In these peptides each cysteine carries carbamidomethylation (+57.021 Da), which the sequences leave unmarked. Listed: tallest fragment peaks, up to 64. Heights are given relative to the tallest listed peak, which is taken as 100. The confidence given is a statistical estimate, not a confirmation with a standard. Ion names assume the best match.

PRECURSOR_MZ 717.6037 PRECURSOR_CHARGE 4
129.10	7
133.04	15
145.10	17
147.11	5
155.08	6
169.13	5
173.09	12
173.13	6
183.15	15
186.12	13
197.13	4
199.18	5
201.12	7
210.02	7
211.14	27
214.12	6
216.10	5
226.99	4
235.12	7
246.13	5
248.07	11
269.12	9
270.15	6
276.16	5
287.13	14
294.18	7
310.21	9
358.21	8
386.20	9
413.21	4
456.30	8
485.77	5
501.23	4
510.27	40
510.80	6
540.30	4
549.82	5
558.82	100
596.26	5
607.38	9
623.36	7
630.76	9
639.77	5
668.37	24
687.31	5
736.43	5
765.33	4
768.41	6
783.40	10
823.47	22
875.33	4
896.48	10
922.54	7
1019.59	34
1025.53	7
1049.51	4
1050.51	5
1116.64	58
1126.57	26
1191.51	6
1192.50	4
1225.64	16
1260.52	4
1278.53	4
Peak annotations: 147.11 (y1) | 276.16 (y2) | 413.21 (y3) | 510.27 (y4) | 623.36 (y5) | 736.43 (y6) | 823.47 (y7) | 922.54 (y8) | 1019.59 (y9) | 1116.64 (y10) | 558.82 (y10²⁺) | 173.09 (b2) | 287.13 (b3) | 386.20 (b4) | 501.23 (b5) | 596.26 (b11²⁺) | 1278.53 (b12) | 639.77 (b12²⁺) | 129.10 (y1-H2O) | 549.82 (y10-H2O²⁺) | 155.08 (b2-H2O) | 269.12 (b3-H2O) | 1260.52 (b12-H2O) | 630.76 (b12-H2O²⁺) | 687.31 (b13-H2O²⁺) | 145.10 (a2) | 358.21 (a4) | 169.13 (int(PV-CO)) | 173.13 (int(SL-CO)) | 183.15 (int(LP-CO)) | 186.12 (int(GK)) | 197.13 (int(PV)) | 201.12 (int(SL)) | 211.14 (int(LP)) | 214.12 (int(NV)) | 216.10 (int(TN)) | 235.12 (int(PH)) | 248.07 (int(SC)) | 294.18 (int(PPV)) | 607.38 (int(PPVSLL)) | 133.04 (imm. C(cam))
Suggested sequence: ATNVDGKESCESLSCLPPVSLLPHEK (confidence 99%)
Precursor error: +0.6 ppm | Intensity explained: 75% | Backbone bonds with an ion: 16 of 25 | Organism: Homo sapiens | Neutral mass: 2866.386 Da

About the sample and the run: The origin of the sample is Homo sapiens. The digest was prepared with trypsin. MS instrument: Orbitrap Exploris 480 | fragmentation: HCD.